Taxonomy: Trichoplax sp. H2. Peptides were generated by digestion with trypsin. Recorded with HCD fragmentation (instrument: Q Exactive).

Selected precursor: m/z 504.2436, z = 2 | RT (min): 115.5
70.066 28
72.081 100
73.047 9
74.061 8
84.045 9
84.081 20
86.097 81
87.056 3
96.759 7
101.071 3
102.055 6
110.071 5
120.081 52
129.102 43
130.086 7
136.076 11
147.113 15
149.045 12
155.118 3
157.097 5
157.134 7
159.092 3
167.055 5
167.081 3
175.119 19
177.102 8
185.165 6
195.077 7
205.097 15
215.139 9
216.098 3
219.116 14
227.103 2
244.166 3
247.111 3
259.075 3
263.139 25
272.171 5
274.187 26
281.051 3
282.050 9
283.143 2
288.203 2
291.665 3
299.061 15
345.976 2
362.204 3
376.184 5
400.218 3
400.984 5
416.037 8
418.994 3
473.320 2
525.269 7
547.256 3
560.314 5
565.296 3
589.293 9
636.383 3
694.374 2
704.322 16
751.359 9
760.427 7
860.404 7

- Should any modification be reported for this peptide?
  No, nothing to report.

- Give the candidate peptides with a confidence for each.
  #1 FGVDEADVR (near certain)

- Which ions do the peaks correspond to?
  72.081 = imm V, 84.045 = imm E-H2O, 102.055 = imm E, 120.081 = imm F, 175.119 = y1+, 177.102 = a2+, 205.097 = b2+, 274.187 = y2+, 589.293 = y5+, 704.322 = y6+, 860.404 = y8+
Probable co-eluting peptide: VGDKVM[Oxidation]LPEYGGTK, 3+, precursor 503.93. Ions: 147.113 = y1+, 157.097 = b2+, 362.204 = y4+, 400.218 = b4+, 525.269 = y5+, 751.359 = y7+